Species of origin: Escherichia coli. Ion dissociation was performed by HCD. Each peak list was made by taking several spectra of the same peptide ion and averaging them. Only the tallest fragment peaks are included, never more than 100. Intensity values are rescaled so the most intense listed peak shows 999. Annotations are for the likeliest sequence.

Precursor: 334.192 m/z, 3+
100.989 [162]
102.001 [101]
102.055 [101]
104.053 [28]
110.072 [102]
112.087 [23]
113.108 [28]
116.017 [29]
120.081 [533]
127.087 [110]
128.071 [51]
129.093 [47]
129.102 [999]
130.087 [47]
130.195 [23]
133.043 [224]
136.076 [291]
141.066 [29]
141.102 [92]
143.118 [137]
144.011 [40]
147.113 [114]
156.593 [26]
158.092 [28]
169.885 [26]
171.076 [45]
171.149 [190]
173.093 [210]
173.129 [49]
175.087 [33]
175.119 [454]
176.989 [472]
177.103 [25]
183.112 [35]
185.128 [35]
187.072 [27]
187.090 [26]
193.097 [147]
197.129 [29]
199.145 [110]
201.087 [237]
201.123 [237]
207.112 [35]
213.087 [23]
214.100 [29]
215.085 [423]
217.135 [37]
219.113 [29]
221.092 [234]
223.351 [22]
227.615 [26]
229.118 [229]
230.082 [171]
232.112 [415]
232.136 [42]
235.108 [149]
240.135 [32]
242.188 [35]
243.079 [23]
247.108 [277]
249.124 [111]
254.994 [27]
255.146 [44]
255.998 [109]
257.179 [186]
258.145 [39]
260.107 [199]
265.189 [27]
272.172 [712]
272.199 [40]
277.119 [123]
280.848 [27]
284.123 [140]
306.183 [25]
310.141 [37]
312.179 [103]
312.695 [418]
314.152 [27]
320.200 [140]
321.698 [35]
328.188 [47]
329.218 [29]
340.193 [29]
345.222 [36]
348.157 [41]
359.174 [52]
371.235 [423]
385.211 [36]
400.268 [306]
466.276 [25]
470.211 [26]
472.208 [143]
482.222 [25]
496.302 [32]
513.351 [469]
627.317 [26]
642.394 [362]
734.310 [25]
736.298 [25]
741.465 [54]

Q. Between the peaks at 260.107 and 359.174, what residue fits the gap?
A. The peaks are 99.067 apart, matching valine (V) with residue mass 99.068.

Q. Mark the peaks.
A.
ion	m/z
y1+ +R	175.119
y2+ +P	272.172
y3+ +K	400.268
y4+ +I	513.351
y4++	257.179
y5+ +E	642.394
y5++	321.698
y6+ +V	741.465
y6++	371.235
y7+++ +V	280.848
b2+ +C(cam)V	260.107
b3+ +V	359.174
y1-NH3+	158.092
y2-NH3+	255.146
y5-H2O++	312.695
b4-H2O+	470.211
a1+	133.043
a2+	232.112
prec-H2O+++	328.188
immonium E	102.055
immonium R-NH3	112.087

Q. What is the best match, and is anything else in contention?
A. C(cam)VVEIKPR (99%)